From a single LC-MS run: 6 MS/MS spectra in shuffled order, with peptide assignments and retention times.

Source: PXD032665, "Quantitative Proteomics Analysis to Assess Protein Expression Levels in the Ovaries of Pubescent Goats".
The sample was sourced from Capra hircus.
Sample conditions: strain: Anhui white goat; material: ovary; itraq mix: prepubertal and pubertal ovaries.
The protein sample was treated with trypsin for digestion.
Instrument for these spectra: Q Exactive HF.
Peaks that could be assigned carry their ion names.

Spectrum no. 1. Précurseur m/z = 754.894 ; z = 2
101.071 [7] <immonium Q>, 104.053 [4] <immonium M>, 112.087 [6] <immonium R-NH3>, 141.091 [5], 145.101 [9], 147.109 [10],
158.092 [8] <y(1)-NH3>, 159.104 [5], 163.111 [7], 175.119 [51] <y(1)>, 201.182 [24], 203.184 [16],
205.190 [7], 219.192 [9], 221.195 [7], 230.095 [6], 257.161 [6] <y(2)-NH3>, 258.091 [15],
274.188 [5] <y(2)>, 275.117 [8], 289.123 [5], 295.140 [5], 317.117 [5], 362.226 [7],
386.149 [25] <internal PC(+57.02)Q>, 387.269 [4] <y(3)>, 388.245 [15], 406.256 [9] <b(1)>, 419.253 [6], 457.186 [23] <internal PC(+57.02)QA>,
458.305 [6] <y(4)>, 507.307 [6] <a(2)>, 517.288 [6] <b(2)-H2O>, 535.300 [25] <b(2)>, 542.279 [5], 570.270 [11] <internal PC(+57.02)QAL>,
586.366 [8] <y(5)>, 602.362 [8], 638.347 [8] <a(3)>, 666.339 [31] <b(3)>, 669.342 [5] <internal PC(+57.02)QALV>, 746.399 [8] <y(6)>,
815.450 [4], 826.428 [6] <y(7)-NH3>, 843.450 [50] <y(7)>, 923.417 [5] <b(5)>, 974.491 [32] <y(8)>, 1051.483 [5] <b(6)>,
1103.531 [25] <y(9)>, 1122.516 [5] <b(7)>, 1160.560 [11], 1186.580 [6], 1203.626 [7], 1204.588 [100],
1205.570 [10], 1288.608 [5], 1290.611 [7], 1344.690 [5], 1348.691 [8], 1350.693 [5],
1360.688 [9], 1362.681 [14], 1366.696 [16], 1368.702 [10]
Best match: (+304.21)-TEMPC(+57.02)QALVR (confidence 0.99)
Retention time: 35.1 min

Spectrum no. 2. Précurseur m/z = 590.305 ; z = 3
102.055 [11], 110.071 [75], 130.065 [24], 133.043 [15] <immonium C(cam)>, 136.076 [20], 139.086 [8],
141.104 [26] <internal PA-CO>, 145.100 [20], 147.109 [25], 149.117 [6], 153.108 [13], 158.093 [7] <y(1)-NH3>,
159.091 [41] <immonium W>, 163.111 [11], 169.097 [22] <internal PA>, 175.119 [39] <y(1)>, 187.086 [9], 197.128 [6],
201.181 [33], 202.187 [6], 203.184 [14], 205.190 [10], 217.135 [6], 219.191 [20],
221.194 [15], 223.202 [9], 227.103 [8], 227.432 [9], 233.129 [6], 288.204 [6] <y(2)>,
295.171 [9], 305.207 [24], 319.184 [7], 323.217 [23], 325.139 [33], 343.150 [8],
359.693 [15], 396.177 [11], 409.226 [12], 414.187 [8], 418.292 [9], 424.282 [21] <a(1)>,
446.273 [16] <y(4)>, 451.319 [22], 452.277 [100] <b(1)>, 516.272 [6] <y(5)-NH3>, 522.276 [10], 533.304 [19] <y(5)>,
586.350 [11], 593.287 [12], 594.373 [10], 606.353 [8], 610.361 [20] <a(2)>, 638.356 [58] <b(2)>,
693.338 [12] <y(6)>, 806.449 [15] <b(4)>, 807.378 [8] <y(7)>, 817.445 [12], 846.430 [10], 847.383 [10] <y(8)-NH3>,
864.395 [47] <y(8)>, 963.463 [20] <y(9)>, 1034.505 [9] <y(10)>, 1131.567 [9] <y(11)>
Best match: (+304.21)-FWPAVGNC(+57.02)SSAIR (confidence 0.99)
Retention time: 47.5 min

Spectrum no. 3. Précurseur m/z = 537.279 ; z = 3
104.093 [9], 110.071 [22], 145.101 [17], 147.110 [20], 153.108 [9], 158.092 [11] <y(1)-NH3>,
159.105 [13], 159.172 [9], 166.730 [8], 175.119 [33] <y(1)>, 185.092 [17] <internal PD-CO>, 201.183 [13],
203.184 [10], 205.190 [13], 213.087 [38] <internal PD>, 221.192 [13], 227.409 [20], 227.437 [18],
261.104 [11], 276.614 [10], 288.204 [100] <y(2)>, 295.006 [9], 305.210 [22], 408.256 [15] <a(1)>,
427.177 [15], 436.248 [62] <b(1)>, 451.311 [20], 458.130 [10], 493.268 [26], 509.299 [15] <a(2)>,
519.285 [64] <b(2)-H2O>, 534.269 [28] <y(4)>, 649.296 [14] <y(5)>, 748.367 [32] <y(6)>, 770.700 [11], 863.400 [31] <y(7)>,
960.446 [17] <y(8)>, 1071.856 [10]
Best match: (+304.21)-MTLPDVDMDLR (confidence 0.99)
Retention time: 50.0 min

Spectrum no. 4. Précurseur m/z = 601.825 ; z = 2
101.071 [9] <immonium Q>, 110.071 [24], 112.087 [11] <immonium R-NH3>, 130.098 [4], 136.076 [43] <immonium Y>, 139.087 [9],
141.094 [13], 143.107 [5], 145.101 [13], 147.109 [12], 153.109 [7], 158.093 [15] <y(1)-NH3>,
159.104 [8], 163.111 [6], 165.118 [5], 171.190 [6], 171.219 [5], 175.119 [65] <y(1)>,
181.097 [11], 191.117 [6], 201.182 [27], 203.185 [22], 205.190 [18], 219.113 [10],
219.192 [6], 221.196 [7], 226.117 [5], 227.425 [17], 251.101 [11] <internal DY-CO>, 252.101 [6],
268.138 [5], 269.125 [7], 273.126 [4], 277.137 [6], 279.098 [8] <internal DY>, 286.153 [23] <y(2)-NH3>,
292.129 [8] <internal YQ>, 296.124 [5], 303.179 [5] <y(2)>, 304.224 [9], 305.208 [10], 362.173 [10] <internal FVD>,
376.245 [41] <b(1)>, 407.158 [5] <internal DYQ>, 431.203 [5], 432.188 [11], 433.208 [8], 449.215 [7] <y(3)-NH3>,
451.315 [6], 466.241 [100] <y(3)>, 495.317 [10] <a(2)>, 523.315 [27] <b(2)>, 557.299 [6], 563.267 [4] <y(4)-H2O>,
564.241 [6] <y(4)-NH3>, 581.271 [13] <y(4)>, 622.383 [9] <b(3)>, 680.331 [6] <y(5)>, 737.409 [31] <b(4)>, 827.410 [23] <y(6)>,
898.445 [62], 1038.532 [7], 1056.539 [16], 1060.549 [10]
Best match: (+304.21)-AFVDYQR (confidence 0.99)
Retention time: 32.3 min

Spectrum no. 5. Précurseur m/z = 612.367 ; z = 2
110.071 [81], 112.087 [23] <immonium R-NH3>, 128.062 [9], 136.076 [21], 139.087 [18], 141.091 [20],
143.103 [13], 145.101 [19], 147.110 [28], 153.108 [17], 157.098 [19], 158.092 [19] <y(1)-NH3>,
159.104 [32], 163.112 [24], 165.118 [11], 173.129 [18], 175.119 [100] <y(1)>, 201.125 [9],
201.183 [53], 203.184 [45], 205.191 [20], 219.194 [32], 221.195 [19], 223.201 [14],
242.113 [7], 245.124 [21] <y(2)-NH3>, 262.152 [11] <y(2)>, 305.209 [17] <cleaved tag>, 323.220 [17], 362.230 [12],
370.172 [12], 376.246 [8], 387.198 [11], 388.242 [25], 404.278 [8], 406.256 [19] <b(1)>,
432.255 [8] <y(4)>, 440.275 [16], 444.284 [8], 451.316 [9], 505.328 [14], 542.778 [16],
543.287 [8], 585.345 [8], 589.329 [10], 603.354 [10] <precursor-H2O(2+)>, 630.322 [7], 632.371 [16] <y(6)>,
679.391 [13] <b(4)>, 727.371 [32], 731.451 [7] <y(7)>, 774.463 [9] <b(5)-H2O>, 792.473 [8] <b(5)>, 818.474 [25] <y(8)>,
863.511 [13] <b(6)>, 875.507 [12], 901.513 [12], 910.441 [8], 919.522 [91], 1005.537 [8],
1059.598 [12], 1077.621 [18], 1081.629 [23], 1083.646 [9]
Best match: (+304.21)-TSVSLAVSR (confidence 0.99)
Retention time: 31.8 min

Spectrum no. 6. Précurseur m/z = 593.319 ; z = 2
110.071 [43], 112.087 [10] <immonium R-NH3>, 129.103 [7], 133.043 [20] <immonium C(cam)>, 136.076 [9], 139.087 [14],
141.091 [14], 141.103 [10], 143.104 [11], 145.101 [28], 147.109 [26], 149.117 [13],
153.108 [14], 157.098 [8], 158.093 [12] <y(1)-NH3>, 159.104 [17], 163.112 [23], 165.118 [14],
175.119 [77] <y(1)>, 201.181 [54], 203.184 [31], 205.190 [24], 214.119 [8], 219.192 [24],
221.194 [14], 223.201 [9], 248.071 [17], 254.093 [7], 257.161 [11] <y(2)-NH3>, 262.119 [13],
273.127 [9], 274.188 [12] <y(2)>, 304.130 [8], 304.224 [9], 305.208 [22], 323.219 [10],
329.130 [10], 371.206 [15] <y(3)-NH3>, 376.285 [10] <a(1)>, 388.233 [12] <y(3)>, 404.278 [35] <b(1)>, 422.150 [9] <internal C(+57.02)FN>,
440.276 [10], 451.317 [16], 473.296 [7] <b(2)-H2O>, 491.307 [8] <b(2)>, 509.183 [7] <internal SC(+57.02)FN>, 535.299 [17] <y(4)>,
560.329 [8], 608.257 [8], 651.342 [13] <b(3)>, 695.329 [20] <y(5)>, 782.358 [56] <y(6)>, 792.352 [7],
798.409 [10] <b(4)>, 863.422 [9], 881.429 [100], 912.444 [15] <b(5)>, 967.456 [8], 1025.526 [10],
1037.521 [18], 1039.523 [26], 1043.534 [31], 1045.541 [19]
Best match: (+304.21)-VSC(+57.02)FNVR (confidence 0.99)
Retention time: 34.4 min